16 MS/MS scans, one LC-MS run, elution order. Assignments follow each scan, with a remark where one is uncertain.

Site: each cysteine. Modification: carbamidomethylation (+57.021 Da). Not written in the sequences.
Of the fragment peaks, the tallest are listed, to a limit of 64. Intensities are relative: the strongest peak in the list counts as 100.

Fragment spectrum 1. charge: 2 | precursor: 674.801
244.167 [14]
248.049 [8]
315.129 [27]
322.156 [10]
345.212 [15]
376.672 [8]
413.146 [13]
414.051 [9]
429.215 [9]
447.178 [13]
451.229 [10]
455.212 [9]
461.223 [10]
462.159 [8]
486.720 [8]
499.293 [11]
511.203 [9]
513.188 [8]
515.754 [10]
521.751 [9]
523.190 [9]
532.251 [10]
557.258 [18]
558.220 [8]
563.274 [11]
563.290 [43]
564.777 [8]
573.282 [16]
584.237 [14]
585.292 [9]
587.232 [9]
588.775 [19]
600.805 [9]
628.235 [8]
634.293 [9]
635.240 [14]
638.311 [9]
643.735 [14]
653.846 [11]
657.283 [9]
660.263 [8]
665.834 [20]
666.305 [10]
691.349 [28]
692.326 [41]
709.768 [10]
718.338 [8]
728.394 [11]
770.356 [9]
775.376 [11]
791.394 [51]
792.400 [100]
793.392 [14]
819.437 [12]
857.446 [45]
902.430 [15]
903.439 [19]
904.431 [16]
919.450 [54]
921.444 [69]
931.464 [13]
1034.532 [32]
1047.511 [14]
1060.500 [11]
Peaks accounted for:
y2 244.17
y3 345.21
y8-H2O++ 451.23
y9-NH3++ 515.75
b5 558.22
y5 563.29
y10++ 588.78
b6 657.28
y6 692.33
y7 791.39
y8-NH3 902.43
y8 919.45
y9 1047.51
Potential peptides:
#1 GDEQQVESMTPK 99%

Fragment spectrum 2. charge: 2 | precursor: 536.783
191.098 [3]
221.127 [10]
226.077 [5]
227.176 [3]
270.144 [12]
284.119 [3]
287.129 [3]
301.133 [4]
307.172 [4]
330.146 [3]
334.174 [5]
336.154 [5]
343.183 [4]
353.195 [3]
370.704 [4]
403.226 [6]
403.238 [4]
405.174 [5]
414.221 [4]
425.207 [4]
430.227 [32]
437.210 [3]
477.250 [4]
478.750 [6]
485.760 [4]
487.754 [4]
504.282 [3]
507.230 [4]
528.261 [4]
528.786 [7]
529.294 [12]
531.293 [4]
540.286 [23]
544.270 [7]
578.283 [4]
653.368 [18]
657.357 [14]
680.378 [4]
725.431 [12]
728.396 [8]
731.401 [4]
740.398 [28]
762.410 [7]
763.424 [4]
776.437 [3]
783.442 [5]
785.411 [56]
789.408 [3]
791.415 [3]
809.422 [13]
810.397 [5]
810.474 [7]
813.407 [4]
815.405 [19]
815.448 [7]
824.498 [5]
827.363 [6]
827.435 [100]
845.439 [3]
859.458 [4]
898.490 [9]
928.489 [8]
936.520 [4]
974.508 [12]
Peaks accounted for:
b3-H2O 270.14
y4 430.23
y5 529.29
b6 544.27
y6 657.36
y7 728.40
b8 740.40
y8 785.41
y9 898.49
Potential peptides:
#1 SSLGAQVPDAK 99%

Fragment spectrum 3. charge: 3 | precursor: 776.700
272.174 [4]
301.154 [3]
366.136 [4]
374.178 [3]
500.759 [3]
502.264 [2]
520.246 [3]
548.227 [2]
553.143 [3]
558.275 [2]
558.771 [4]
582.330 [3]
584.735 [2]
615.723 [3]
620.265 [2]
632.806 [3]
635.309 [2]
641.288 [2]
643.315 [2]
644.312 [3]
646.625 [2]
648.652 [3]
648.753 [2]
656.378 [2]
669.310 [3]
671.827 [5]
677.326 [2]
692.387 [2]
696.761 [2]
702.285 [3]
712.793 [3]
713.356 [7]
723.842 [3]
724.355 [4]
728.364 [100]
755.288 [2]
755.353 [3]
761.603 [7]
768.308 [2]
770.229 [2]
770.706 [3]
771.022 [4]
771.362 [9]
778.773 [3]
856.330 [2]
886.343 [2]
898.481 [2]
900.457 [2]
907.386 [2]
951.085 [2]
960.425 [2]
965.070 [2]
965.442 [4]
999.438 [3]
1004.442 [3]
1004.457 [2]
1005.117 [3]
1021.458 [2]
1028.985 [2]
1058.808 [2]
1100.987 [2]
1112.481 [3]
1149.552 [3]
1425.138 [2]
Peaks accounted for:
y2 272.17
b3 301.15
y8++ 500.76
y9++ 558.28
b6-NH3 641.29
y5 656.38
p-H2O+++ 770.71
p-NH3+++ 771.02
p-NH3+++ M+1 771.36
b18++ 1028.99
Potential peptides:
#1 KGDVEEDETIPDSEQDIRPR 35%
#2 none of these 65%

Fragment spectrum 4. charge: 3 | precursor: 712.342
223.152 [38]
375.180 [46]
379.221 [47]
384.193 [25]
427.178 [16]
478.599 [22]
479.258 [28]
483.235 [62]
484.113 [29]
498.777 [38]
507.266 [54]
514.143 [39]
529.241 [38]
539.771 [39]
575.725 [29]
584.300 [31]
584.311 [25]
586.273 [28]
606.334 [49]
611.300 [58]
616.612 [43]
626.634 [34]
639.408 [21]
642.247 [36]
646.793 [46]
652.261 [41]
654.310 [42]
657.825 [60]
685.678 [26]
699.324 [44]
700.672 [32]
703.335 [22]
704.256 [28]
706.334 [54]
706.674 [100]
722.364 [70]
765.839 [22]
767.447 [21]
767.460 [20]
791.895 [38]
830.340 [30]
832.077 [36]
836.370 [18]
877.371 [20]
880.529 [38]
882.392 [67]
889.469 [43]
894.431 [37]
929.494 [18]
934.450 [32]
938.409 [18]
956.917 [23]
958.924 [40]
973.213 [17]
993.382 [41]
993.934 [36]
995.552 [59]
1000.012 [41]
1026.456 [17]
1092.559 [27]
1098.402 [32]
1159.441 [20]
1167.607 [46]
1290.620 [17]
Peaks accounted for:
a2 223.15
b4 507.27
y10++ 584.30
y15+++ 586.27
b5 606.33
y12-NH3++ 699.32
p-H2O+++ 706.33
p-NH3+++ 706.67
y6 767.45
y7 880.53
b16++ 938.41
y8 995.55
y9-H2O 1092.56
y10 1167.61
Potential peptides:
#1 HIQQVDCSGN[Deamidated]DLEQLHIK 85%
#2 none of these 15%

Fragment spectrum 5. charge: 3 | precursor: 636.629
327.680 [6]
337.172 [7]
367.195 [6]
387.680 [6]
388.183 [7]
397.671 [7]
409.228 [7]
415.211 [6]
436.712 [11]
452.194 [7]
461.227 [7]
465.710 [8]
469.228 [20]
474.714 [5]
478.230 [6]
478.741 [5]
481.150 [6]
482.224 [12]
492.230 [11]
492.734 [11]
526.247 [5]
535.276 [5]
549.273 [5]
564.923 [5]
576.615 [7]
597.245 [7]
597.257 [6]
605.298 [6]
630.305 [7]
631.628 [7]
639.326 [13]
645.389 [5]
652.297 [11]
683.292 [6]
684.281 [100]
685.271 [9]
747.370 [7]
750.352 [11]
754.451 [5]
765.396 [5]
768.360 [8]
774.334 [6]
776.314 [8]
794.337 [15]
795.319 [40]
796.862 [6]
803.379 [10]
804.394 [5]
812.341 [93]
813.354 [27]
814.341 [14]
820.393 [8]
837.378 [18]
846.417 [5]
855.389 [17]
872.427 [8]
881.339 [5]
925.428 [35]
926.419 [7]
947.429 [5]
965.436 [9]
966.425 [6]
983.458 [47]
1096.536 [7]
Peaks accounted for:
y3 367.20
y7-H2O++ 397.67
b3 469.23
y4 482.22
b8++ 492.23
b8++ M+1 492.73
b4 526.25
y5 597.26
b5 639.33
y6 684.28
b6-H2O 750.35
b6 768.36
y7-H2O 794.34
y7-NH3 795.32
y7 812.34
b7-H2O 837.38
b7 855.39
y8 925.43
b8-H2O 965.44
b8-NH3 966.43
b8 983.46
b9 1096.54
Potential peptides:
#1 W[Dioxidation]LHGLESQIQSDDYGK 85%
#2 none of these 15%

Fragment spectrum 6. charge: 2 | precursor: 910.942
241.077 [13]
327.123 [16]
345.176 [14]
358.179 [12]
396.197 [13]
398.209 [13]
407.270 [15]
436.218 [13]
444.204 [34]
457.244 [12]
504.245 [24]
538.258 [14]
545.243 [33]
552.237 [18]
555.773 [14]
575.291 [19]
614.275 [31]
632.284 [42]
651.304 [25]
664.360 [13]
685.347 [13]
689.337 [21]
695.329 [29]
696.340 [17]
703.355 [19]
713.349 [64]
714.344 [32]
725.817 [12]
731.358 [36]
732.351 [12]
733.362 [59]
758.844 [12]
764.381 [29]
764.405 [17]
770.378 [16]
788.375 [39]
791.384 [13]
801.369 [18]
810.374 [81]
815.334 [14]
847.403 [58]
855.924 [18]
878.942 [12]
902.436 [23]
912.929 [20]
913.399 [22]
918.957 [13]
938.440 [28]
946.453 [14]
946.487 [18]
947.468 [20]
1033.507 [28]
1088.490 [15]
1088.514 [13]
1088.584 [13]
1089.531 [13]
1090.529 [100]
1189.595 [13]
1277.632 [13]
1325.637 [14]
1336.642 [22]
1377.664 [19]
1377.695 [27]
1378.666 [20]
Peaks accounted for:
int. GSVT 345.18
b5 444.20
b7-H2O 614.28
b7 632.28
y13++ 689.34
a8 703.36
b8-H2O 713.35
b8 731.36
y6 733.36
b9-H2O 770.38
b9 788.38
y7 847.40
p-NH3++ 902.44
y8 946.49
y9 1033.51
b12 1088.51
y10 1090.53
y11 1189.60
y13 1377.66
y13 M+1 1378.67
Potential peptides:
#1 AEGSVTSVGSVNPAENFR 85%
#2 none of these 15%

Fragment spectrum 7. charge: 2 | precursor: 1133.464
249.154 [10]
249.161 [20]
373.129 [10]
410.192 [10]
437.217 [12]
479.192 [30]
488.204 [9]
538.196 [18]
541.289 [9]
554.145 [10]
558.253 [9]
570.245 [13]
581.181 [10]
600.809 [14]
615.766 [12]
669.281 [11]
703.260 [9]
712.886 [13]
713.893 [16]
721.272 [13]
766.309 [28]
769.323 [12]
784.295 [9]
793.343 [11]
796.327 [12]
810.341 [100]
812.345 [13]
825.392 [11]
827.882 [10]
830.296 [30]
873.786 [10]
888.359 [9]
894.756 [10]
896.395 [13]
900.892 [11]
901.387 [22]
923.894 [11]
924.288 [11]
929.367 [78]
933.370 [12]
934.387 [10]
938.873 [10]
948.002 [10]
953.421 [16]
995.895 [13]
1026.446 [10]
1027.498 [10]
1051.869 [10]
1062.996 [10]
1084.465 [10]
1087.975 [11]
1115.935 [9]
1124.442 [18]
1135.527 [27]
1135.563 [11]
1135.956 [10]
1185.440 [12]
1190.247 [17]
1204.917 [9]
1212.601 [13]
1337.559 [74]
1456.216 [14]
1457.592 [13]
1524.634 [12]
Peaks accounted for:
a2 249.16
y4 479.19
int. YCDV 538.20
y12++ 669.28
y7 810.34
b6 830.30
b7 929.37
y12 1337.56
Potential peptides:
#1 LYDYCDVPQCAAPSFDCGK 60%
#2 none of these 40%

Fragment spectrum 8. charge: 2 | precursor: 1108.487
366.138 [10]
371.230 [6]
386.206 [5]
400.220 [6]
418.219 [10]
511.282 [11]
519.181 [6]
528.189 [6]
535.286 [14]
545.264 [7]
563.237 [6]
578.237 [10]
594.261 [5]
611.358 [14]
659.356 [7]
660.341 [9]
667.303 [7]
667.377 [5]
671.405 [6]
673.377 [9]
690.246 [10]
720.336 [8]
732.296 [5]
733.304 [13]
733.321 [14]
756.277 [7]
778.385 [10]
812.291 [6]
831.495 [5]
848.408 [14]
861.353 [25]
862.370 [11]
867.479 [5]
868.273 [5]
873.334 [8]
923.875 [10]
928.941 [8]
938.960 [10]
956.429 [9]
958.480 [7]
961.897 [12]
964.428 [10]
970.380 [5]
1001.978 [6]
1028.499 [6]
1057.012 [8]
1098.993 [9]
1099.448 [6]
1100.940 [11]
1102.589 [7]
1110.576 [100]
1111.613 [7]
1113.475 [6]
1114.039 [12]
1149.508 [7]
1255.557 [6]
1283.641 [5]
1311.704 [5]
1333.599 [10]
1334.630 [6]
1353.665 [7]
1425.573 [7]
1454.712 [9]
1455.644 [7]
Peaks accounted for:
b4 400.22
b5-H2O 545.26
y5 578.24
y7 732.30
y7 M+1 733.30
b8 848.41
y8 861.35
p-H2O++ 1098.99
b11 1255.56
Potential peptides:
#1 ATLNYLN[Deamidated]GDYEVEPGCGGER selected as M+1 60%
#2 ATLNYLNGDYEVEPGCGGER selected as M+2 10%
#3 none of these 30%
The 1 Da shift has two readings: isotope or deamidation.

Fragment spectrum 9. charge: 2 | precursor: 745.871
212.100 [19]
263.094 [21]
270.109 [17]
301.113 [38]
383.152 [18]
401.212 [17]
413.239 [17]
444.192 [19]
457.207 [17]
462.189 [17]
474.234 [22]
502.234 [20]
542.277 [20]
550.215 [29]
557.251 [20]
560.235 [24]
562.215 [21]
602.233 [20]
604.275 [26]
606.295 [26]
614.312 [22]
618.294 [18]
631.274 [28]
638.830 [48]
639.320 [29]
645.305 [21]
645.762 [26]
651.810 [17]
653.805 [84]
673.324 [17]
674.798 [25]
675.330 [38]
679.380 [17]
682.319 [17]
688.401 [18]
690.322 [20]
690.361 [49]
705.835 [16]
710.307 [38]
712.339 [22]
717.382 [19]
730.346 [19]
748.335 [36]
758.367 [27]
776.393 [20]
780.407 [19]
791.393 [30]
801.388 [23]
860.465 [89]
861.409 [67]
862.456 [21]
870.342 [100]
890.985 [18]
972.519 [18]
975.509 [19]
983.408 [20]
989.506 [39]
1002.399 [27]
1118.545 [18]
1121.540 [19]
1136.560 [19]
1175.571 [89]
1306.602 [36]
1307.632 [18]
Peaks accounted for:
a5 474.23
b5 502.23
b6 631.27
y12-NH3++ 645.31
y12++ 653.81
y6-NH3 673.32
y6 690.36
y7-NH3 730.35
b8 801.39
y8 860.47
y9 989.51
y10 1118.55
y11 1175.57
y12 1306.60
Potential peptides:
#1 IAMGEEIGAEMALR 90%

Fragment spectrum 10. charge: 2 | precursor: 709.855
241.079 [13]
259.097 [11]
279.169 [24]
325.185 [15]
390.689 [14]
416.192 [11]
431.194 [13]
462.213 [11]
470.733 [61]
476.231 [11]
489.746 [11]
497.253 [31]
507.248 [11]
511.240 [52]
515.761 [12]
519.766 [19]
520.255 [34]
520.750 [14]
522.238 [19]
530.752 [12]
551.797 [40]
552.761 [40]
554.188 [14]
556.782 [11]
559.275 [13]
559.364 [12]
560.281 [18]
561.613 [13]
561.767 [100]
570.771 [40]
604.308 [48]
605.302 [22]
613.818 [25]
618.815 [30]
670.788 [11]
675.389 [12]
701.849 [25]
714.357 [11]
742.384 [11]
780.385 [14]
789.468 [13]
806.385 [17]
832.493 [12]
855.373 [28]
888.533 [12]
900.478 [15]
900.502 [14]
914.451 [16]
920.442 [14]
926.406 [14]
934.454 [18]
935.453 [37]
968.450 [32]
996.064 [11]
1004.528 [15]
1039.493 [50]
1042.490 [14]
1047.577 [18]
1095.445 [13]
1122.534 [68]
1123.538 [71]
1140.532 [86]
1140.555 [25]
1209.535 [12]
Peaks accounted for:
y2 279.17
int. QTW 416.19
b10-H2O++ 511.24
b10++ 520.26
y10++ 551.80
b11-H2O++ 561.77
b11++ 570.77
b12-NH3++ 618.82
b8 855.37
b9 968.45
b10 1039.49
b11-H2O 1122.53
b11-NH3 1123.54
b11 1140.53
Potential peptides:
#1 TSQTWHGGIATIF 35%
#2 none of these 65%

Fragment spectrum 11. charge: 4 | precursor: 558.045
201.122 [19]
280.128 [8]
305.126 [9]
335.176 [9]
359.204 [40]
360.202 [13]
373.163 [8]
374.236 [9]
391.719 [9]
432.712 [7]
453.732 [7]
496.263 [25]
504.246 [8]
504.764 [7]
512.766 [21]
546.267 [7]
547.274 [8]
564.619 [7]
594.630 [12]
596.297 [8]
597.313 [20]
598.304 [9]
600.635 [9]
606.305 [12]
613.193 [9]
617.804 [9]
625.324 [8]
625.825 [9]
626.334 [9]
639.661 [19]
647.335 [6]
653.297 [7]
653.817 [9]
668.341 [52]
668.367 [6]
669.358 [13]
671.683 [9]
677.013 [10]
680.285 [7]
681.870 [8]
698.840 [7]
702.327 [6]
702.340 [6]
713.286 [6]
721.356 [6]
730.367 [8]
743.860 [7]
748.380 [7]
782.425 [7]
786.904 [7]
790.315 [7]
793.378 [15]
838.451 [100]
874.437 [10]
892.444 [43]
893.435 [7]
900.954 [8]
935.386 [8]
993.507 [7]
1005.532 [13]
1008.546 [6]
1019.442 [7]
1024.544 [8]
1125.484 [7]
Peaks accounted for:
b2 201.12
y3 359.20
y4 496.26
y9++ 512.77
y5 597.31
y16+++ 606.31
y11-NH3++ 625.32
y11-NH3++ M+1 625.83
y6 668.34
y18+++ 677.01
y8 838.45
y9 1024.54
Potential peptides:
#1 SLLVQGHVEELWGLATHPSR 90%

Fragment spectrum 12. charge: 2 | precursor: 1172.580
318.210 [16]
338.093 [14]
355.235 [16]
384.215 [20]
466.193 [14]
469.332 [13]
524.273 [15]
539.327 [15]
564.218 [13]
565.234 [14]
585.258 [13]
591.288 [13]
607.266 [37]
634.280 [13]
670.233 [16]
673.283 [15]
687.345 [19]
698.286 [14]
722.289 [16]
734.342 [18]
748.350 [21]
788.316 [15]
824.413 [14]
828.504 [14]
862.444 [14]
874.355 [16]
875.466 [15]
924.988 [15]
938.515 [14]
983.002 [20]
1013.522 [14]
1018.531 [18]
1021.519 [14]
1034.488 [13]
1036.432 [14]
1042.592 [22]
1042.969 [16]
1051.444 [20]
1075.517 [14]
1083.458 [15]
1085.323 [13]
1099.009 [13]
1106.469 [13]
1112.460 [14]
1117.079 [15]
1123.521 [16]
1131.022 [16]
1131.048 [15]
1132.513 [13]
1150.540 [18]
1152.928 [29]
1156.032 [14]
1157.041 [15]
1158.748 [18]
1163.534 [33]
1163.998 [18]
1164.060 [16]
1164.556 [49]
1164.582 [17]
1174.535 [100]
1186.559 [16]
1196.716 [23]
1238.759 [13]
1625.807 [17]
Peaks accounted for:
b7-NH3 734.34
y8 828.50
b9 1013.52
y18-NH3++ 1021.52
b19-NH3++ 1034.49
y10 1042.59
b19++ 1042.97
p-NH3++ 1164.06
Potential peptides:
#1 N[Deamidated]GLLTNHYVCEVDGQNVIGLK 15%
#2 PGSSHRPWQSYFDLILVDAR 10%
#3 NGLLTN[Deamidated]HYVCEVDGQNVIGLK 5%
#4 none of these 70%

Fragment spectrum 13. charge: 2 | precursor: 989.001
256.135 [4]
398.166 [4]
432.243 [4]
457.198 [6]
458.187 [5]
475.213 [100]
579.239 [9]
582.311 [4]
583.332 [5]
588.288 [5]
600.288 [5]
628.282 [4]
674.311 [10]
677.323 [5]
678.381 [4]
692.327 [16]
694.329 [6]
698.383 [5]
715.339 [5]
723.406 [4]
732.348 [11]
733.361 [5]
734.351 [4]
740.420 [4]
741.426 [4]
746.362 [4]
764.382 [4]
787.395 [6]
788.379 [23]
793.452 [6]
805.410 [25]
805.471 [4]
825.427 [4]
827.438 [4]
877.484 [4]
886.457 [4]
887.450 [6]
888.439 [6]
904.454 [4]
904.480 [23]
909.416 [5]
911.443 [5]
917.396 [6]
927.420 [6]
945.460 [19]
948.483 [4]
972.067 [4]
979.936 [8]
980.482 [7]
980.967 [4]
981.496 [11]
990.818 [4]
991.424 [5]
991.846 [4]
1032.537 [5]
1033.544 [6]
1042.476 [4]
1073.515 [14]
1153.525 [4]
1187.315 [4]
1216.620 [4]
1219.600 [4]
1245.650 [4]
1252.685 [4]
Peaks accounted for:
y5-H2O 457.20
y5-NH3 458.19
y5 475.21
b5 579.24
y6 588.29
b6-H2O 674.31
b6 692.33
y8-NH3 715.34
y8 732.35
b7-H2O 787.40
b7-NH3 788.38
b7 805.41
b8-H2O 886.46
b8-NH3 887.45
y10 888.44
b8 904.48
y11 945.46
p-NH3++ 980.48
b9 1032.54
b9 M+1 1033.54
y12 1073.52
b12 1245.65
Potential peptides:
#1 DYVNSLLVQGGVGSLPGTSN 90%

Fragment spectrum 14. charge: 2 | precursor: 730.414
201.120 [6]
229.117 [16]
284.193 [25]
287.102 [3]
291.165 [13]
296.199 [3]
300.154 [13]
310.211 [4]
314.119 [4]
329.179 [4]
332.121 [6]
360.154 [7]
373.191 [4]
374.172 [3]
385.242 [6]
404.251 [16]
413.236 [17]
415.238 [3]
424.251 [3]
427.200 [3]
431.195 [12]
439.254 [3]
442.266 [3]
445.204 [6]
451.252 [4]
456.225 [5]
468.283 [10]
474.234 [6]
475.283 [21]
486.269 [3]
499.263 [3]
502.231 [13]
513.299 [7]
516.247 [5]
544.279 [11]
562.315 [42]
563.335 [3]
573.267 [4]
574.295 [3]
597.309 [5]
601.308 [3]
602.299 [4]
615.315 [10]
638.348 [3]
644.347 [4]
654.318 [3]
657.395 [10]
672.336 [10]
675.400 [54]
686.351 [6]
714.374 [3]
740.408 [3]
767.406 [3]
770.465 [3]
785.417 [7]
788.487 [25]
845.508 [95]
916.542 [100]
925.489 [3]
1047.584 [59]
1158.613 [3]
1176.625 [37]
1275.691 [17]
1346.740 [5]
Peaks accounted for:
int. VE 229.12
b3 284.19
y3 291.17
int. AVE 300.15
int. SALG 329.18
int. VEM 360.15
int. MAGI 373.19
a4 385.24
y4 404.25
b4 413.24
int. AVEM 431.20
y5 475.28
b5 544.28
y6 562.32
b6-H2O 597.31
b6 615.32
y13++ 638.35
b7-H2O 654.32
y7-H2O 657.40
b7 672.34
y7 675.40
b8-H2O 767.41
y8-H2O 770.47
b8 785.42
y8 788.49
y9 845.51
y10 916.54
y11 1047.58
y12-H2O 1158.61
y12 1176.63
y13 1275.69
y14 1346.74
Potential peptides:
#1 IAVEMAGILSALGSK 99%

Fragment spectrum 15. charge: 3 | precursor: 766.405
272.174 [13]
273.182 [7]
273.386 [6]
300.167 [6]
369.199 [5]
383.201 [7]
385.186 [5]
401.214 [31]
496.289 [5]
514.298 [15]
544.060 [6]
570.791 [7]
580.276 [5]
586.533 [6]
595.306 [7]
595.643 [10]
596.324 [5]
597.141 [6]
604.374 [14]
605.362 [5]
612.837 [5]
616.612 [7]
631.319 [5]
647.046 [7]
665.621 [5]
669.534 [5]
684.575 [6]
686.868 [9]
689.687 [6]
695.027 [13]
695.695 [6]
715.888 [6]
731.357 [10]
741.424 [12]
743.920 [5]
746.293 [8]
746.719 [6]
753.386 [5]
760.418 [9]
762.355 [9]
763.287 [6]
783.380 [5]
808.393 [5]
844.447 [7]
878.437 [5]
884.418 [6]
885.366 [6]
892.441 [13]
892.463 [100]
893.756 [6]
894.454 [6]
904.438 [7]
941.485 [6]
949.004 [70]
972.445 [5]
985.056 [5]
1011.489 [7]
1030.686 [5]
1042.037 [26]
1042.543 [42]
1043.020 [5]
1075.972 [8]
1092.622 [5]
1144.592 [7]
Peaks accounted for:
b3-H2O 383.20
b3 401.21
b4-H2O 496.29
b4 514.30
y6 604.37
y18+++ 695.03
y7 741.42
p-H2O+++ 760.42
y16++ 892.46
y17++ 949.00
y18++ 1042.04
y18++ M+1 1042.54
Potential peptides:
#1 TLWLPDSLTTWEIHGLSLSK 90%

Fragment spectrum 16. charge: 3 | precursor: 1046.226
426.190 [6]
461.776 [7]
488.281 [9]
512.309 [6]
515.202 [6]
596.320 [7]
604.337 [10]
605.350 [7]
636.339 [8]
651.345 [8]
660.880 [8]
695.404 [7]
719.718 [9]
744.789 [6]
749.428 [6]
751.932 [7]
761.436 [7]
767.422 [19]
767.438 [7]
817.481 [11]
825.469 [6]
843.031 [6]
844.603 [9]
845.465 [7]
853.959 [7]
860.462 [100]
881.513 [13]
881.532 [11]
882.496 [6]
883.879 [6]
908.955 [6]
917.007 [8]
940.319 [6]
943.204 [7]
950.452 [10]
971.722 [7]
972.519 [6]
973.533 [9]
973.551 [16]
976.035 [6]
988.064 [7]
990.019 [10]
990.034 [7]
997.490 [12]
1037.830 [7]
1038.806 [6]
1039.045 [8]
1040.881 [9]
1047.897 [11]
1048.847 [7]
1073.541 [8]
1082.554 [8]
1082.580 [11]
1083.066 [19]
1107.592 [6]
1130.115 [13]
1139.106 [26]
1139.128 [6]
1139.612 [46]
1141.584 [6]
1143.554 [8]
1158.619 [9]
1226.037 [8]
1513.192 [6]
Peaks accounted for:
y4 488.28
b13++ 604.34
b7-H2O 651.35
b14++ 660.88
b15-H2O++ 695.40
b16-H2O++ 751.93
b17++ 825.47
y8 860.46
y17++ 908.96
b19-NH3++ 917.01
y9 973.55
b20++ 990.02
b22-H2O++ 1073.54
b22++ 1082.55
b23-H2O++ 1130.12
b23++ 1139.11
b23++ M+1 1139.61
y11-NH3 1141.58
y11 1158.62
Potential peptides:
#1 SALRPSGPALSGLLSLEAEENALPGFAEALR 60%
#2 none of these 40%

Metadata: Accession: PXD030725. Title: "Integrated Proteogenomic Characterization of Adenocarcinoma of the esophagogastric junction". The sample material stems from Homo sapiens. Proteomic and phosphoproteomic profiling of esophagogastric junction adenocarcinoma tumors and paired normal adjacent tissues from patients. The design supports tumor versus normal adjacent tissue comparisons and comparison of proteomic subtypes among tumors. Digestion: trypsin. The experiment used autoflex as its mass spectrometer.